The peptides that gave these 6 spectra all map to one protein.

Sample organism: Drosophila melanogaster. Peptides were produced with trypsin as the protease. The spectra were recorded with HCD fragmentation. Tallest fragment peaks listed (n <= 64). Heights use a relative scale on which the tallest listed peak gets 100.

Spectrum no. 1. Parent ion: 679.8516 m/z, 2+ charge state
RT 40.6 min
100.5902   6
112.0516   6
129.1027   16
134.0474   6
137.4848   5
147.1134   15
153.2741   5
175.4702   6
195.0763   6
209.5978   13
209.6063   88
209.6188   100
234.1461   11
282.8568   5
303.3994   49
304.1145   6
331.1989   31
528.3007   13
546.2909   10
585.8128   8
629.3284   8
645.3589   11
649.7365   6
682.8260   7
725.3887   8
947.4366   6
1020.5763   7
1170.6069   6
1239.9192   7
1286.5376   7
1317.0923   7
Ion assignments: 129.1027: y1-H2O | 147.1134: y1 | 234.1461: y2 | 304.1145: b3 | 331.1989: y3 | 528.3007: y10^2 | 546.2909: y5 | 585.8128: y11^2 | 629.3284: y12^2 | 645.3589: y6 | 1170.6069: y11
Best hit: TSDGPQKVNTPSK (very strong, 99%)

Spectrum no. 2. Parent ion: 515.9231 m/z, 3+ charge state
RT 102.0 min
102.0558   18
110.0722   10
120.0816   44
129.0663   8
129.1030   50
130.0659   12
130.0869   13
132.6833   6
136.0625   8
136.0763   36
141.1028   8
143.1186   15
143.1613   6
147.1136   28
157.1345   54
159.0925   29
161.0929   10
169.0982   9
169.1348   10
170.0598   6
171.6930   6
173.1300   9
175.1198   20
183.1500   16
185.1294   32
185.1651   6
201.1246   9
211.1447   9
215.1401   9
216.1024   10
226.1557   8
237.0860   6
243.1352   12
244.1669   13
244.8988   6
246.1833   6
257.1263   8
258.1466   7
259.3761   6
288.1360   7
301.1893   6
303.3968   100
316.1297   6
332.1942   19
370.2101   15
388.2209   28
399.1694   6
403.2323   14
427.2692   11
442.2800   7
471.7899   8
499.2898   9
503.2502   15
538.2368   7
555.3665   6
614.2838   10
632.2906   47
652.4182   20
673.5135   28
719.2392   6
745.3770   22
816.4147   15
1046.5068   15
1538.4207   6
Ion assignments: 102.0558: immonium E | 129.1030: y1-H2O | 130.0869: y1-NH3 | 147.1136: y1 | 157.1345: a2 | 159.0925: immonium W | 185.1294: b2 | 226.1557: y2-H2O | 244.1669: y2 | 301.1893: y3 | 370.2101: y4-H2O | 388.2209: y4 | 503.2502: y5 | 614.2838: y6-H2O | 632.2906: y6 | 745.3770: y7 | 816.4147: y8 | 1046.5068: y10
Best hit: AIWETEALEDSGPK (very strong, 99%)

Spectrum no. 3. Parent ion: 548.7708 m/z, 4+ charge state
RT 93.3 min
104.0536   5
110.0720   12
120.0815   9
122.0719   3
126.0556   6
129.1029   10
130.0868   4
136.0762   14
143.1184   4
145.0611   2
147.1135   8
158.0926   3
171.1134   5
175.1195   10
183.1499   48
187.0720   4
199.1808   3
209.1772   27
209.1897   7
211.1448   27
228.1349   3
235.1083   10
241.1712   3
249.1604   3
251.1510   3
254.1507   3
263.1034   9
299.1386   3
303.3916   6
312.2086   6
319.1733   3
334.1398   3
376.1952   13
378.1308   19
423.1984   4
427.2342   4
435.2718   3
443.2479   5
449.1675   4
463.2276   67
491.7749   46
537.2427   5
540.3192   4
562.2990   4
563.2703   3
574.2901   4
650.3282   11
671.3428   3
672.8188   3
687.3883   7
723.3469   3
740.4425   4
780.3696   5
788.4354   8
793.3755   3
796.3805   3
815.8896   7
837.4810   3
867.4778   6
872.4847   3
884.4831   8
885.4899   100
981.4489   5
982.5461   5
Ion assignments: 104.0536: immonium M | 110.0720: immonium H | 145.0611: a2 | 158.0926: y1-NH3 | 175.1195: y1 | 319.1733: y3 | 376.1952: y4 | 423.1984: b4 | 463.2276: y5 | 537.2427: b5 | 562.2990: y6 | 650.3282: b6 | 672.8188: b12^2 | 723.3469: b13^2 | 780.3696: b14^2 | 815.8896: b15^2
Best hit: GDIHNLPEMSHITNAVSGSGR (very strong, 99%)

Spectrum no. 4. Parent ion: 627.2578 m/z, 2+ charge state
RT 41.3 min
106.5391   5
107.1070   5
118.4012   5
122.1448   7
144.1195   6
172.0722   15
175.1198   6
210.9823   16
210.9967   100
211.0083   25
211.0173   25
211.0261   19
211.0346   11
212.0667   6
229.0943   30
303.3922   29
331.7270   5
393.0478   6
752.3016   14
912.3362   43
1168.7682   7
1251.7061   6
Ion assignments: 172.0722: b2 | 175.1198: y1 | 212.0667: b3-NH3 | 229.0943: b3 | 752.3016: y6 | 912.3362: y7
Best hit: NGGIC[Carbamidomethyl]DC[Carbamidomethyl]QSSR (very strong, 99%)

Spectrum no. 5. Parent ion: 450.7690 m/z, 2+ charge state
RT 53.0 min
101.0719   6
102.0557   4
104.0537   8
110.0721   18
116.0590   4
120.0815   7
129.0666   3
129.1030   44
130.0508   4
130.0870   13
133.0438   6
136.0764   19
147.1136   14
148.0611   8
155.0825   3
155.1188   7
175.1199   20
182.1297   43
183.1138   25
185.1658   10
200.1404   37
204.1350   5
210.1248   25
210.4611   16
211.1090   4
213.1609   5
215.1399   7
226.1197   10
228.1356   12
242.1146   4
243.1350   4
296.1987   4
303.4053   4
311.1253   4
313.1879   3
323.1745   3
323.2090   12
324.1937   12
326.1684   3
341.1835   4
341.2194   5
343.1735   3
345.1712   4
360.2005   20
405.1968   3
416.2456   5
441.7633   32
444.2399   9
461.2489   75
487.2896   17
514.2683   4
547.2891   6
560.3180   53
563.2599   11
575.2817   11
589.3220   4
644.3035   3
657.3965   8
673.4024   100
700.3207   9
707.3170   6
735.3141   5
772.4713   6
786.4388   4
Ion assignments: 101.0719: a1 | 175.1199: y1 | 185.1658: internal VL-CO | 200.1404: a2 | 210.1248: b2-H2O | 211.1090: b2-NH3 | 213.1609: internal VL | 228.1356: b2 | 323.2090: b3-H2O | 324.1937: b3-NH3 | 341.2194: b3 | 343.1735: y3-NH3 | 360.2005: y3 | 441.7633: precursor-H2O^2 | 461.2489: y4 | 560.3180: y5 | 673.4024: y6 | 772.4713: y7
Best hit: QVLVTGQR (very strong, 99%)

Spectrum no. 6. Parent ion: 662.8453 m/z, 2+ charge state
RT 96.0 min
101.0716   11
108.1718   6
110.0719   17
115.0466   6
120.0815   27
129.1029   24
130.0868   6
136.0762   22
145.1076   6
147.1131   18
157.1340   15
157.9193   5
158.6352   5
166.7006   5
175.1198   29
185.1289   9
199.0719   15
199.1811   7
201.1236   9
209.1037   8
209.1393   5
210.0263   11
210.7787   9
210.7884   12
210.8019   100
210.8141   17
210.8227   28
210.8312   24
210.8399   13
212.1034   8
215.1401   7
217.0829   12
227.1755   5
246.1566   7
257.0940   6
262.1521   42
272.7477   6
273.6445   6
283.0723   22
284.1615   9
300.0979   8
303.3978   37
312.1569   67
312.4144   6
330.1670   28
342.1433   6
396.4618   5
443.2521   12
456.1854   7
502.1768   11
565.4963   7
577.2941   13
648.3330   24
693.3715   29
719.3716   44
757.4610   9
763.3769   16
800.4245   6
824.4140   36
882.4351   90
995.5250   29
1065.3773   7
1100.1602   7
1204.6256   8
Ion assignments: 136.0762: immonium Y | 175.1198: y1 | 199.0719: b2-H2O | 217.0829: b2 | 262.1521: y2 | 312.1569: b3-H2O | 330.1670: b3 | 443.2521: b4 | 577.2941: y5 | 648.3330: y6 | 719.3716: y7 | 882.4351: y8 | 995.5250: y9
Best hit: DTLIYAASIDSR (very strong, 99%)

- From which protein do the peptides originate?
  Mitochondrial-processing peptidase subunit alpha (Mppa, Q7K3W2).

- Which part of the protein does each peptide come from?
  TSDGPQKVNTPSK (51-63), NGGICDCQSSR (163-173), DTLIYAASIDSR (174-185), AIWETEALEDSGPK (303-316), QVLVTGQR (482-489), GDIHNLPEMSHITNAVSGSGR (525-545).

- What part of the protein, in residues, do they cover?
  The sequence coverage is 79 of 556 residues, equal to 14%.